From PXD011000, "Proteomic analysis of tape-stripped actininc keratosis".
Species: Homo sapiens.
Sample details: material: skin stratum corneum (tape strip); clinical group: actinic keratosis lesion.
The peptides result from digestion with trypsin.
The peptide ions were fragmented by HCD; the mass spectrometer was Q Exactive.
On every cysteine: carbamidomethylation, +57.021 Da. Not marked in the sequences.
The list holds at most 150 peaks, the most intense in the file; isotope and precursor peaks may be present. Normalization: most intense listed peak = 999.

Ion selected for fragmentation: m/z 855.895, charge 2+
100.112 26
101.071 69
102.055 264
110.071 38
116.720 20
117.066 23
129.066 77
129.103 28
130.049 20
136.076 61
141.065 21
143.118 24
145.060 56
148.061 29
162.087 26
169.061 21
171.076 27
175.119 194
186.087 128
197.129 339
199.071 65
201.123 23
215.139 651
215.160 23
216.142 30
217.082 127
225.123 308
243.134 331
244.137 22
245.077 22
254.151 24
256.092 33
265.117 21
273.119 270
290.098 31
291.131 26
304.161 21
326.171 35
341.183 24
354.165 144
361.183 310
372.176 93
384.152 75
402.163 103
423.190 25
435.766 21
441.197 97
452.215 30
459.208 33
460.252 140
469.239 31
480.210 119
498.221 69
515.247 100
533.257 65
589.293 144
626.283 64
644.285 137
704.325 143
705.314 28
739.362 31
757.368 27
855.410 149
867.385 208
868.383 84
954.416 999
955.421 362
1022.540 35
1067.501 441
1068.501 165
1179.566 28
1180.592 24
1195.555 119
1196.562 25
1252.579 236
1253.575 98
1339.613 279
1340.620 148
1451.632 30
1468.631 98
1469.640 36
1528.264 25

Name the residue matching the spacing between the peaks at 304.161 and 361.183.
Spacing 57.022 -> glycine (G), residue mass 57.021.

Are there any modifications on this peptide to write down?
No, nothing to report.

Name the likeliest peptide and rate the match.
ELESGQISYDEVGER (prob. 99%)

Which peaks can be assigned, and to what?
954.416 [y8], 215.139 [a2], 1067.501 [y9], 955.421 [y8 iso1], 243.134 [b2], 361.183 [y3], 225.123 [b2-H2O], 1339.613 [y12], 273.119 [internal SGQ], 102.055 [a1], 1252.579 [y11], 867.385 [y7], 175.119 [y1], 1068.501 [y9 iso1], 1340.620 [y12 iso1], 354.165 [b3-H2O], 589.293 [y5], 704.325 [y6], 460.252 [y4], 644.285 [b6], 186.087 [internal GQ], 217.082 [internal ES], 1195.555 [y10], 402.163 [internal ESGQ], 1253.575 [y11 iso1], 441.197 [b4-H2O], 372.176 [b3], 868.383 [y7 iso1], 101.071 [Q immonium], 498.221 [b5-H2O], 199.071 [internal ES-H2O], 626.283 [b6-H2O], 136.076 [Y immonium], 145.060 [internal SG], 459.208 [b4], 739.362 [b7-H2O], 1451.632 [y13-NH3], 216.142 [a2 iso1], 757.368 [b7], 1196.562 [y10 iso1], 117.066 [internal SG-CO], 201.123 [internal IS], 244.137 [b2 iso1], 245.077 [internal DE], 304.161 [y2]

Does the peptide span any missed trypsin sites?
No missed cleavages.

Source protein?
Desmoplakin (DSP, P15924), residues 2235 to 2249.

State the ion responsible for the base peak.
What appears at m/z 954.416 is y8, namely the last 8 residues (SYDEVGER), charge 1+.

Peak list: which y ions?
y1, y2, y3, y4, y5, y6, y7, y8, y9, y10, y11 and y12.